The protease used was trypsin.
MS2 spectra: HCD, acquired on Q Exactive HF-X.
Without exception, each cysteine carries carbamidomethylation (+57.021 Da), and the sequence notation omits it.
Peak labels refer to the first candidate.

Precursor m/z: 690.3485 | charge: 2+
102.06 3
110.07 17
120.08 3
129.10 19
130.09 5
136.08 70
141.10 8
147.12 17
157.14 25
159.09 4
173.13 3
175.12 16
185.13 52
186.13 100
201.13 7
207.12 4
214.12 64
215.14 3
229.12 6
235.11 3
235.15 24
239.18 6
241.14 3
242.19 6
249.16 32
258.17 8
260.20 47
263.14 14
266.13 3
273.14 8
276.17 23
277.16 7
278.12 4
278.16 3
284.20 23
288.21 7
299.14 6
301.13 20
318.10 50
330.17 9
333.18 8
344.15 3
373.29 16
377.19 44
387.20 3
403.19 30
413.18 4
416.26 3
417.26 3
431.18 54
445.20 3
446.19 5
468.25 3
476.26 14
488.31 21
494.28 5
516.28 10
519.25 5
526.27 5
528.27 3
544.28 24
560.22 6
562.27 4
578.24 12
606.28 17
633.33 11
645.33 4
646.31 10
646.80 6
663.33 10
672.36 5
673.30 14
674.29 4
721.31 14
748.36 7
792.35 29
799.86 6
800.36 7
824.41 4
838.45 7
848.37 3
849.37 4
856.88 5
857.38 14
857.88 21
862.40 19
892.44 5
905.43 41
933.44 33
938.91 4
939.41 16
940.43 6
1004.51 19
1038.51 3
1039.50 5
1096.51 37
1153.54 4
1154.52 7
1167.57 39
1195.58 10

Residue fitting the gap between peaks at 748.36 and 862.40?
Gap 114.04: asparagine (N), residue mass 114.04.

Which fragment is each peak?
175.12 y(1) +R; 288.21 y(2) +I; 417.26 y(3) +E; 633.33 y(5) +SE; 748.36 y(6) +D; 862.40 y(7) +N; 933.44 y(8) +A; 1096.51 y(9) +Y; 1195.58 y(10) +V; 185.13 b(2) +AL; 284.20 b(3) +V; 157.14 a(2); 102.06 imm. E; 136.08 imm. Y

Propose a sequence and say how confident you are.
ALVYANDSEEIR (90%)

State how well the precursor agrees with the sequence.
+6.9 ppm, based on a calculated m/z of 690.3437.